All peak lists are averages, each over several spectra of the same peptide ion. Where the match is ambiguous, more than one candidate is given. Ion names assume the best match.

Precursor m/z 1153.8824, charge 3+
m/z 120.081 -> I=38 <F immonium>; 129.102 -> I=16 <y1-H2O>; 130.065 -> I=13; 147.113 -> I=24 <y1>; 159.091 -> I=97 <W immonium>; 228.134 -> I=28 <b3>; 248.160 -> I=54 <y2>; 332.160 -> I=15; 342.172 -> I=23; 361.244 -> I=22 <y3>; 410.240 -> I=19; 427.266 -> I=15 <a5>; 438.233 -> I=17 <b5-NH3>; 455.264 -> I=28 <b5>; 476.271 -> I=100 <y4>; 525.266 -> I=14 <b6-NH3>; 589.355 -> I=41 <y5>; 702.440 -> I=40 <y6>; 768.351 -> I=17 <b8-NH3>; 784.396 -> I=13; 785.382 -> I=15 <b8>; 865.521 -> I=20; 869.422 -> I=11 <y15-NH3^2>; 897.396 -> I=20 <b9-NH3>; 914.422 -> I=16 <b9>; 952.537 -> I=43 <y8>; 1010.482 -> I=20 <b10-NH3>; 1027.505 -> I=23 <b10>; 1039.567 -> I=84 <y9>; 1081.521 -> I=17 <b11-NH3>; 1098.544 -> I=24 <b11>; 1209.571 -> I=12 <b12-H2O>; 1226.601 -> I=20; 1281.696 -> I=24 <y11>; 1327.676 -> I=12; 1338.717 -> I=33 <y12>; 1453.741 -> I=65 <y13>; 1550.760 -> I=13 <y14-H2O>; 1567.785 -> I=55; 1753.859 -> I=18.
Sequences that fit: {"GGLNLSNEELAQ(+0.98)TFTEWN(+0.98)N(+0.98)GELSSYLIDITK": "85%", "GGLNLSN(+0.98)EELAQTFTEWN(+0.98)N(+0.98)GELSSYLIDITK": "10%"}
Modified residues: deamidation on Q12, deamidation on N18 and deamidation on N19 | Formula: C152H231N35O57 | Theoretical neutral mass: 3458.6253 Da | Explained intensity: 82%

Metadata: Source species: Escherichia coli. The data were collected using HCD fragmentation.